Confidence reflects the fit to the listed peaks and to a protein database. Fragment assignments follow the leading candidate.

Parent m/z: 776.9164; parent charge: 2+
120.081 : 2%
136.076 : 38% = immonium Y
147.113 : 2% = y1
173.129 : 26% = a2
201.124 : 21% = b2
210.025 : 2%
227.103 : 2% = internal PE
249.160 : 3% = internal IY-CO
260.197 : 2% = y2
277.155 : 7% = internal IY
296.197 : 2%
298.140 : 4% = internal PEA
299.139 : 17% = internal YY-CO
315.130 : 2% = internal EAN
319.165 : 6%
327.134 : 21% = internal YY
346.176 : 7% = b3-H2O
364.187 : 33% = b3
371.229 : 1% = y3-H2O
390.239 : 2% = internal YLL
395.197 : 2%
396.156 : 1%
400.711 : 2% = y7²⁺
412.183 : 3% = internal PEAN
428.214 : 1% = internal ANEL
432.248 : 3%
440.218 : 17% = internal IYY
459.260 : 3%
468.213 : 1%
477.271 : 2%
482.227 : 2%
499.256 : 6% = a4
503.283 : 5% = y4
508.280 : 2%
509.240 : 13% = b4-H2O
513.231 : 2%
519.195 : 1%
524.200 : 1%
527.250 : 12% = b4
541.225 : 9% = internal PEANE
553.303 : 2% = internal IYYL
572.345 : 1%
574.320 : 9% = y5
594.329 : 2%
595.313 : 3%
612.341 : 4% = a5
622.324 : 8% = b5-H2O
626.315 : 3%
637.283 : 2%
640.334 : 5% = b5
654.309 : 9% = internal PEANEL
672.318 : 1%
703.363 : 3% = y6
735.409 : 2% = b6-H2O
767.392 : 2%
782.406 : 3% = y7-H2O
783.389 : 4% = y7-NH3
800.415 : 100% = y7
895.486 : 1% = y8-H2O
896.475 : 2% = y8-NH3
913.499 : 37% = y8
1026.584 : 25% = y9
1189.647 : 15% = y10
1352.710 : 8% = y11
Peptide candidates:
1. SIYYLLPEANELK | firm
Molecular formula: C73H113N15O22; Theoretical neutral mass: 1551.8185 Da; Intensity explained: 91%; Bonds covered: 10 of 12; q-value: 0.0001; Protein: Slr1385 protein (slr1385, P73168); Position in protein: 257-269; Protein's organism: Synechocystis sp.; Precursor neutral mass: 1551.818 Da; Residues the ladder does not order: S1-I2, N10-E11

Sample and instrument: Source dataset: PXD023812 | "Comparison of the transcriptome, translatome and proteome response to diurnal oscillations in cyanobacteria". Organism(s): Synechocystis sp. PCC 6803 substr. GT-I. Sample details: strain: PCC 6803 substrain GT-I; material: cells; medium: BG-11; setting: turbidostat photobioreactor, artificial day-night light regime, 7% CO2. Protease: trypsin. Data were collected with HCD fragmentation on Q Exactive HF.